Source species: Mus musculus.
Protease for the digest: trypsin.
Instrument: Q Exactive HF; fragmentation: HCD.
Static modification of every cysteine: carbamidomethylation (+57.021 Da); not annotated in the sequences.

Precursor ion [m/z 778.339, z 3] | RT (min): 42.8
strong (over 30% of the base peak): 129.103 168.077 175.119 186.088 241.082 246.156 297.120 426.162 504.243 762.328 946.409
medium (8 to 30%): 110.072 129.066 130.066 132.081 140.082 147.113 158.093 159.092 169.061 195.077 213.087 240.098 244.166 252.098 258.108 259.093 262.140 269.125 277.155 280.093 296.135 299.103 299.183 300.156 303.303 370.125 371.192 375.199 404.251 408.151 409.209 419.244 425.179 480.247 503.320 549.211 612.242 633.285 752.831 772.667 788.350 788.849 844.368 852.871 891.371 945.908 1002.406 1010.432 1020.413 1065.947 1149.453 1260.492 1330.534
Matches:
  QGQEWEAARQEEEEEEEAR: high, 99%
Elemental formula: C94H141N29O41; Calculated mass: 2331.9840 Da; Intensity explained: 67%; From protein: Trichoplein keratin filament-binding protein (Tchp, Q3TVW5); Residues: 444-462; Organism: Mus musculus; Neutral mass: 2331.995 Da
Ions assigned:
246.156  y2
297.120  b3-NH3
168.077  b2-H2O
175.119  y1
241.082  int. EE-H2O
426.162  b4-NH3
946.409  y15++ isotope
186.088  b2
504.243  y4
762.328  y6
258.108  int. QE
945.908  y15++
852.871  y14++
633.285  y5
159.092  W immonium
158.093  a2
169.061  b2-NH3
296.135  b3-H2O
891.371  y7
1020.413  y8
375.199  y3
1010.432  y16++
612.242  b5-NH3
1149.453  y9
425.179  b4-H2O
259.093  int. EE
788.350  y13++
299.183  int. AAR
1002.406  y8-H2O
752.831  y12++
1260.492  y10-NH3
240.098  int. QE-H2O
1065.947  y17-NH3++
772.667  precursor-NH3+++